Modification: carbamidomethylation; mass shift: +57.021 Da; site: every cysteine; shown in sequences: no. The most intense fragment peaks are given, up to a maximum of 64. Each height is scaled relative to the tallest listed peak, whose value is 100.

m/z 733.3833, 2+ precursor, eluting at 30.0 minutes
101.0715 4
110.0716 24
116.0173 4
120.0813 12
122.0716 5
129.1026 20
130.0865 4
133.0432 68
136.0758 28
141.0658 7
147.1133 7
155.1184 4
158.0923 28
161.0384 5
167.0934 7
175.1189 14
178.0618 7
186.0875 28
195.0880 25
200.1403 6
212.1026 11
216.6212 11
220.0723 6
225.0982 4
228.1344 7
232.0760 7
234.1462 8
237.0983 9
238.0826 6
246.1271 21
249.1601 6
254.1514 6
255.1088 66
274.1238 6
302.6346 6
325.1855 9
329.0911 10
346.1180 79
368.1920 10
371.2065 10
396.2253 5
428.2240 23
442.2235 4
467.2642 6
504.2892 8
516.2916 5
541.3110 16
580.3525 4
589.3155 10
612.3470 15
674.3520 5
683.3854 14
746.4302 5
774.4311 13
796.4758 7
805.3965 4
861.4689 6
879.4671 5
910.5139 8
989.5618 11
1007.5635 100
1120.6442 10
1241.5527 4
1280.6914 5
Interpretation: NACLPNLAALGHSK (prob. 0.99)
PTMs: only the fixed ones; Monoisotopic mass: 1464.7507 Da; Precursor mass error: +0.9 ppm; Bonds covered: 12 of 13; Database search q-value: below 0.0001; Taxon: Echinococcus multilocularis; Residues the ladder does not order: N1-A2
Matched peaks: Imm-H = 110.0716; y1-H2O = 129.1026; y1-NH3 = 130.0865; Imm-C(cam) = 133.0432; y1 = 147.1133; a2 = 158.0923; int. GH-CO = 167.0934; b2 = 186.0875; int. GH = 195.0880; int. NL-CO = 200.1403; int. PN = 212.1026; int. HS = 225.0982; int. NL = 228.1344; int. AC = 232.0760; y2 = 234.1462; int. CL-CO = 246.1271; int. CL = 274.1238; int. LPN = 325.1855; b3-NH3 = 329.0911; b3 = 346.1180; y3 = 371.2065; int. PNLA = 396.2253; y4 = 428.2240; int. PNLAA = 467.2642; y10++ = 504.2892; y5 = 541.3110; y6 = 612.3470; y7 = 683.3854; y8 = 796.4758; y9 = 910.5139; y10-H2O = 989.5618; y10 = 1007.5635; y11 = 1120.6442; y12 = 1280.6914

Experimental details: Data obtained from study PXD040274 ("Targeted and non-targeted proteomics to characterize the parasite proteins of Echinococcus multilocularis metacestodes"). Sample: Echinococcus multilocularis. Recorded for this sample: material: metacestode vesicle tissue; method: nanoLC C18, Q Exactive, data-dependent label-free. The protein sample was treated with trypsin for digestion. Precursors were fragmented using HCD.